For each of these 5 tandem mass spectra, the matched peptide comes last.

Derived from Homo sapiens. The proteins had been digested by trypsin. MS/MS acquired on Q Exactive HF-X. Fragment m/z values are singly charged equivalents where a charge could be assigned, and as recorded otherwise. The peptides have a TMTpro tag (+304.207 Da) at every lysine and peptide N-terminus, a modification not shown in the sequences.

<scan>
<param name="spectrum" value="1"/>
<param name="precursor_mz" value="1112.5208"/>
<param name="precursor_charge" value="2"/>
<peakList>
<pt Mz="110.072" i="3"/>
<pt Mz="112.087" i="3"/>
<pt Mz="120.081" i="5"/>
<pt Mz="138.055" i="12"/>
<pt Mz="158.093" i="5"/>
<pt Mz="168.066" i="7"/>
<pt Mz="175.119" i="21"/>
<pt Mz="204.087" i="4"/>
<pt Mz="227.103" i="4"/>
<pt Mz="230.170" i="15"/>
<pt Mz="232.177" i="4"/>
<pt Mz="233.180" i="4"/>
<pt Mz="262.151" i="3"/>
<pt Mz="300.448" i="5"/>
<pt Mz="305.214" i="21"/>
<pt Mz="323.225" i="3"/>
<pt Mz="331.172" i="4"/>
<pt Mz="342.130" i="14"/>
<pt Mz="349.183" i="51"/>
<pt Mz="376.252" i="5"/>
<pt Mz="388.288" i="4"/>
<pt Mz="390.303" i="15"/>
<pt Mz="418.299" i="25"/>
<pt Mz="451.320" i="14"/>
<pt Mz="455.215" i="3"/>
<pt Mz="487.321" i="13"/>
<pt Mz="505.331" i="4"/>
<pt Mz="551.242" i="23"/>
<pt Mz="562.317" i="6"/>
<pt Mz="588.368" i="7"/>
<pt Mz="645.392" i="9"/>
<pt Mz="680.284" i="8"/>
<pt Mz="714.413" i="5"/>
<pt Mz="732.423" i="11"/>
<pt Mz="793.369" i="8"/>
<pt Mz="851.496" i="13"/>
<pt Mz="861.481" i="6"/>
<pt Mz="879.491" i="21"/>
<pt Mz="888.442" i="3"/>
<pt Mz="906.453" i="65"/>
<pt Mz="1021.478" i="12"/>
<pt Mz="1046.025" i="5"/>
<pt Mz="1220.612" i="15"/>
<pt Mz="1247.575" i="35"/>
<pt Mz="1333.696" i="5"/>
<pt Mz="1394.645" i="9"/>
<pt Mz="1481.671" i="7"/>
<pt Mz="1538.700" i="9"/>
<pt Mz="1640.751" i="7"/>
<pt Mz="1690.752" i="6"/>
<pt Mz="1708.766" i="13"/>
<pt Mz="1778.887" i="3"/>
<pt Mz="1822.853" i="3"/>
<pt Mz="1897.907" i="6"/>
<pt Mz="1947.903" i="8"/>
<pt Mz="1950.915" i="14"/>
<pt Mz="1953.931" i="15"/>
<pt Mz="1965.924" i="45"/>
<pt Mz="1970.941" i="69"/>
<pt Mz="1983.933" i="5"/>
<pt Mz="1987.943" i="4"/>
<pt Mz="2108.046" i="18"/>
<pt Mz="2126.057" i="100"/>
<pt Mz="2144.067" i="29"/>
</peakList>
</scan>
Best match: LST[Phospho]GSFPEDLLESDSSR, good, 85%; or LS[Phospho]TGSFPEDLLESDSSR, speculative, 10%
The fragments leave the site open.
Mass error: +0.1 ppm
Observed mass: 2223.027 Da
Order taken from the database: P7-E8, S13-D14
Assigned peaks (best match):
112.087: immonium R-NH3
120.081: immonium F
158.093: y1-NH3
175.119: y1
227.103: int(PE)
262.151: y2
305.214: intact tag
331.172: y3-H2O
342.130: int(PED)
349.183: y3
390.303: a1
418.299: b1
455.215: int(PEDL)
487.321: b2-H2O
505.331: b2
551.242: y5
588.368: b3-H3PO4
645.392: b4-H3PO4
680.284: y6
732.423: b5-H3PO4
793.369: y7
879.491: b6-H3PO4
888.442: y8-H2O
906.453: y8
1021.478: y9
1220.612: b9-H3PO4
1247.575: y11
1333.696: b10-H3PO4
1394.645: y12
1481.671: y13
1538.700: y14
1708.766: y16-H3PO4

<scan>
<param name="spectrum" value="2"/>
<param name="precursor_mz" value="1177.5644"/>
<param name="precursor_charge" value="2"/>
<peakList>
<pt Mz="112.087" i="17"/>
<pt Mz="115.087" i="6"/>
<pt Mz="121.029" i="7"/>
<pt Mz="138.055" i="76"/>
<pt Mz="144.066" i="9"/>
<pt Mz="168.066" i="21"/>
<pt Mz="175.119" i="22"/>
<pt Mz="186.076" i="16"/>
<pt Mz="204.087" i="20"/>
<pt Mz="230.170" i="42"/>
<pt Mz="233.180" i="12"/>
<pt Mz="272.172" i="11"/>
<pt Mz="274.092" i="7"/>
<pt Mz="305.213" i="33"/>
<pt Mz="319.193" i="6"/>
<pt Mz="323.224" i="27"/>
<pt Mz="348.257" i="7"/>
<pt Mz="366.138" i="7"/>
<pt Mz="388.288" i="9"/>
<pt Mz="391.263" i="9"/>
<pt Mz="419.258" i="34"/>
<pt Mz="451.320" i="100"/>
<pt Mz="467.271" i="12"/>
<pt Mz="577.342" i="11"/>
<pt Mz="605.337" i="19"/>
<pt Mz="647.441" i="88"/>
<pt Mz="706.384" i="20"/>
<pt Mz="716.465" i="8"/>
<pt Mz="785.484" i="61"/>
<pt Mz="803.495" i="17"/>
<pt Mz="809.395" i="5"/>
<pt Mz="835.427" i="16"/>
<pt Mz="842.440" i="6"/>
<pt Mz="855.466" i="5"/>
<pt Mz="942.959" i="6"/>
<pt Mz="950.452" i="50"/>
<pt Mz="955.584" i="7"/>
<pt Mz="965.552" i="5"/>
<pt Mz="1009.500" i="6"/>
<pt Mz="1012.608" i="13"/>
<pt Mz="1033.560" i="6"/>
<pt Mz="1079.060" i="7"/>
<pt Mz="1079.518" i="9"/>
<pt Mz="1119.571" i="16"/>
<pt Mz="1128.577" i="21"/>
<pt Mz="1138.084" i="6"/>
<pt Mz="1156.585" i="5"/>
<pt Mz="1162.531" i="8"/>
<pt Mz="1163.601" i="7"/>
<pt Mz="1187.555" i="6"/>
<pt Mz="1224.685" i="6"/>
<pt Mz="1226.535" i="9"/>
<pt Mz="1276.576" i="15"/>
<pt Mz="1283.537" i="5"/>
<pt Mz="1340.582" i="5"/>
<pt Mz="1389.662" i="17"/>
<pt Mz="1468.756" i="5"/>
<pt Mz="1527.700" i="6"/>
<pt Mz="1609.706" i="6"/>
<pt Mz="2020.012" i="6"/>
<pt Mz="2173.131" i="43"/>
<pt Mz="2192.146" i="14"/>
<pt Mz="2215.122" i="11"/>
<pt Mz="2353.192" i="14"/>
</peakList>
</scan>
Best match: NWTEDM[Oxidation]EGGISS[Phospho]PVK, good, 95%; or NWTEDM[Oxidation]EGGIS[Phospho]SPVK, speculative, 5%
The fragments leave the site open.
Mass error: -0.7 ppm
Observed mass: 2353.114 Da
Order taken from the database: M6-E7, I10-S12, P13-V14
Assigned peaks (best match):
305.213: intact tag
391.263: a1
419.258: b1
451.320: y1
577.342: a2
605.337: b2
647.441: y3
706.384: b3
716.465: y4-H3PO4
803.495: y5-H3PO4
835.427: b4
950.452: b5
1162.531: b7-CH4SO
1226.535: b7
1276.576: b9-CH4SO
1340.582: b9
1389.662: b10-CH4SO
1609.706: b12-H3PO4

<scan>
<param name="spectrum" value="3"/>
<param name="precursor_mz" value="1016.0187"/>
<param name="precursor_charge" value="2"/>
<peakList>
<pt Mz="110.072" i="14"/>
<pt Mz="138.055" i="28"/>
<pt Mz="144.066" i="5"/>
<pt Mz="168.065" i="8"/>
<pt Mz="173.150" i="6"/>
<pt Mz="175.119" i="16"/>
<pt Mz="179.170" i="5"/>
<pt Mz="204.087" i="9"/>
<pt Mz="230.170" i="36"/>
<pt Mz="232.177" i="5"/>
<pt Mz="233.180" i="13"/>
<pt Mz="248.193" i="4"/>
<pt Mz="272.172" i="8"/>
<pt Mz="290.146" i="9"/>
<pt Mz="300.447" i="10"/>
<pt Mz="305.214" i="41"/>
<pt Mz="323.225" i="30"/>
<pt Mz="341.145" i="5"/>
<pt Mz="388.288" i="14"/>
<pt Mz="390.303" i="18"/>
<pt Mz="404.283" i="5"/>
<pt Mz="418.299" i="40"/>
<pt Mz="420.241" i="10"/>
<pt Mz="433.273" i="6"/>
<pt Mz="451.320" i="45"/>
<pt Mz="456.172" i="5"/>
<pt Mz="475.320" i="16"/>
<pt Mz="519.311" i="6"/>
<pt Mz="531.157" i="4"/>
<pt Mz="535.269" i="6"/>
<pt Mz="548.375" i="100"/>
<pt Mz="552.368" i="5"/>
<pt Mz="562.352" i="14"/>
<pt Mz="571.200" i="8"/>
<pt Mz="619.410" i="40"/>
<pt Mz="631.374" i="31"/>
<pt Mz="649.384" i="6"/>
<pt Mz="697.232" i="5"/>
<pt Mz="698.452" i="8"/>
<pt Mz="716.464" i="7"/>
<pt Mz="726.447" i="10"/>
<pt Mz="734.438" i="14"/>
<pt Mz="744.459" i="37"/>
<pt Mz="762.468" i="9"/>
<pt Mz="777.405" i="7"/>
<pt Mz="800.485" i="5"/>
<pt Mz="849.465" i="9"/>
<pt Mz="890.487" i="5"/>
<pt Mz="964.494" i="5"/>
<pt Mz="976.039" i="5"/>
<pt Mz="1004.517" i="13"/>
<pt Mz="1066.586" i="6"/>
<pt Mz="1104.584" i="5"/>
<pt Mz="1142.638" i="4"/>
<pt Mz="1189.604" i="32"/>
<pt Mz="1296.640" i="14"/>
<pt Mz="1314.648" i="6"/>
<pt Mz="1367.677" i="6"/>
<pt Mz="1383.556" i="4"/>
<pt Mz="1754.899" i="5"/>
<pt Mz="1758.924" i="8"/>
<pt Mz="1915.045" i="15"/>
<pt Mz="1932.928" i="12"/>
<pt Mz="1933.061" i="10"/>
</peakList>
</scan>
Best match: IGSS[Phospho]LPQDDDAPK, firm, 99%
Mass error: +0.5 ppm
Observed mass: 2030.023 Da
Order taken from the database: S4-L5, P6-Q7
Assigned peaks:
305.214: intact tag
341.145: int(PQD)
390.303: a1
418.299: b1
451.320: y1
456.172: int(PQDD)
475.320: b2
548.375: y2
562.352: b3
571.200: int(PQDDD)
619.410: y3
631.374: b4-H3PO4
734.438: y4
744.459: b5-H3PO4
849.465: y5
964.494: y6
1189.604: y8
1314.648: b10-H3PO4

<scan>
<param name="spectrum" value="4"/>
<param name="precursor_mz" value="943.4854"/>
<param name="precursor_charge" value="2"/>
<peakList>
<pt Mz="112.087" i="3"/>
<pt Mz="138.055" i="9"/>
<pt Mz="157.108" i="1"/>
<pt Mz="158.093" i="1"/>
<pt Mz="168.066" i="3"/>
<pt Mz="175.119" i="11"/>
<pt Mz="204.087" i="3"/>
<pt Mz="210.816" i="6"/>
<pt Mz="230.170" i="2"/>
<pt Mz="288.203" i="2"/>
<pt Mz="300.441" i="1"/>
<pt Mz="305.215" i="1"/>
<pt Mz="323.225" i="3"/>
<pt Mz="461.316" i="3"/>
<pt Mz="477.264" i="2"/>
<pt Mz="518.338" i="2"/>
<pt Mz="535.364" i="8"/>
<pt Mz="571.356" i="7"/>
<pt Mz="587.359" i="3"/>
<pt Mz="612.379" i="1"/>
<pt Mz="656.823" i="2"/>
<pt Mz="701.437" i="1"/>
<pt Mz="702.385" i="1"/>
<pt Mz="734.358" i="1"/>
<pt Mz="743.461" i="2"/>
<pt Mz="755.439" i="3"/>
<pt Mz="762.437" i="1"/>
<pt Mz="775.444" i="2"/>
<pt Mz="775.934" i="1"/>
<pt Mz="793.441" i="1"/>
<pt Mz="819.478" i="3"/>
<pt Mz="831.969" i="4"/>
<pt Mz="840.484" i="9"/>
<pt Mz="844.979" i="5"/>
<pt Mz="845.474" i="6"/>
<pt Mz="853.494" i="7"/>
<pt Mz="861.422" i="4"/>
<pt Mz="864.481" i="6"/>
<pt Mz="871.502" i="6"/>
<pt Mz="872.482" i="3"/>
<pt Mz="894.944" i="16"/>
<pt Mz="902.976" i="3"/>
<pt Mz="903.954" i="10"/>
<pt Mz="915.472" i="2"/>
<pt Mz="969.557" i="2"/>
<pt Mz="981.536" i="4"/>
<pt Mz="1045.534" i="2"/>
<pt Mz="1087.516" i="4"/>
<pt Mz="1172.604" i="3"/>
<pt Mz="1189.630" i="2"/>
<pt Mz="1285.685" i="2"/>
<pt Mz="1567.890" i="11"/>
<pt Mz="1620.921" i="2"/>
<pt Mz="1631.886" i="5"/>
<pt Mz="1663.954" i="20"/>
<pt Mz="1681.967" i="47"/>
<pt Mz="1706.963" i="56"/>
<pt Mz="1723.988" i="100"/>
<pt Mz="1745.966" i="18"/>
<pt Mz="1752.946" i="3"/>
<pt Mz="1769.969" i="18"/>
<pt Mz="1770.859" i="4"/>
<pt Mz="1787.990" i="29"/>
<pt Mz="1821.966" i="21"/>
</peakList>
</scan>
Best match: RGS[Phospho]RPEM[Oxidation]TPVSLR, good, 90%
Mass error: -0.2 ppm
Observed mass: 1884.956 Da
Order taken from the database: S3-R4, P5-T8, P9-S11
Assigned peaks:
112.087: immonium R-NH3
157.108: y1-H2O
158.093: y1-NH3
175.119: y1
288.203: y2
305.215: intact tag
461.316: b1
518.338: b2
571.356: y5
587.359: b3-H3PO4
743.461: b4-H3PO4
755.439: y7-CH4SO
969.557: b6-H3PO4
981.536: y9-CH4SO
1045.534: y9

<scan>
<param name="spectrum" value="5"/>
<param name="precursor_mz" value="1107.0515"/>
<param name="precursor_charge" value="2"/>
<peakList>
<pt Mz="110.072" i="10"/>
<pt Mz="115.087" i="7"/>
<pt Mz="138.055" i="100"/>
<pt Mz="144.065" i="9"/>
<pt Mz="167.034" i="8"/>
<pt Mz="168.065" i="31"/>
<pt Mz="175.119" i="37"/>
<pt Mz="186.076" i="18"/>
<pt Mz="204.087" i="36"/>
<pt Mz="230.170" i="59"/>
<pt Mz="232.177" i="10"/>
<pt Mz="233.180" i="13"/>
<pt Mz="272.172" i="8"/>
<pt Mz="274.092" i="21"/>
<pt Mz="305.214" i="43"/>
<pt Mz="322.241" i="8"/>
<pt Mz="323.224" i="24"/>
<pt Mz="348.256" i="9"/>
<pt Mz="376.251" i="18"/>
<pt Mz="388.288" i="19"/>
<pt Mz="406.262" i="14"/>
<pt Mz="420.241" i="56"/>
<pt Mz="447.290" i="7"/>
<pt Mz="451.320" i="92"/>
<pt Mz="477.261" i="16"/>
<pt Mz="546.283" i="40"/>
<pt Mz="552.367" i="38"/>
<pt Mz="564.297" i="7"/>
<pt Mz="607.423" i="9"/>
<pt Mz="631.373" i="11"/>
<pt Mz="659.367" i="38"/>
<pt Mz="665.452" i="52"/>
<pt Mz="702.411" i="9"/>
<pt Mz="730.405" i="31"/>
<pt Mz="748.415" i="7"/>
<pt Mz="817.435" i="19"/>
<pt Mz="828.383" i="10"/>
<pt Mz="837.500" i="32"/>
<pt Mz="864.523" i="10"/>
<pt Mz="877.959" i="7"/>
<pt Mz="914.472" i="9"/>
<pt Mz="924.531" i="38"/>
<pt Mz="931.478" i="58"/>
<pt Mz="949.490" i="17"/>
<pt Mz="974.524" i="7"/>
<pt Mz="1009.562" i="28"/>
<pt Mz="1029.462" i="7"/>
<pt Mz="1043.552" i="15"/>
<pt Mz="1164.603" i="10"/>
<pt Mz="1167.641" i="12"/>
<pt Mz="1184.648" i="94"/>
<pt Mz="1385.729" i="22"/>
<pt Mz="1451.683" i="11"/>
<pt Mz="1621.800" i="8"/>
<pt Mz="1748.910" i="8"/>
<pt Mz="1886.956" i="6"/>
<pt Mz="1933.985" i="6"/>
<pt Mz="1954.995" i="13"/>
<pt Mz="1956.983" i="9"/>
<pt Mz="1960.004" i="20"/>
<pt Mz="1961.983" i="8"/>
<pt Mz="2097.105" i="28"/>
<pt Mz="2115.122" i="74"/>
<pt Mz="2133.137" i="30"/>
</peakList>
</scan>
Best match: DGS[Phospho]LASNPYSGDLTK, firm, 99%
Mass error: -1.1 ppm
Observed mass: 2212.088 Da
Order taken from the database: S3-A5, S6-N7, P8-Y9, G11-D12
Assigned peaks:
305.214: intact tag
420.241: b1
451.320: y1
477.261: b2
546.283: b3-H3PO4
552.367: y2
659.367: b4-H3PO4
665.452: y3
730.405: b5-H3PO4
817.435: b6-H3PO4
828.383: b5
837.500: y5
924.531: y6
931.478: b7-H3PO4
1029.462: b7
1184.648: y8
1385.729: y10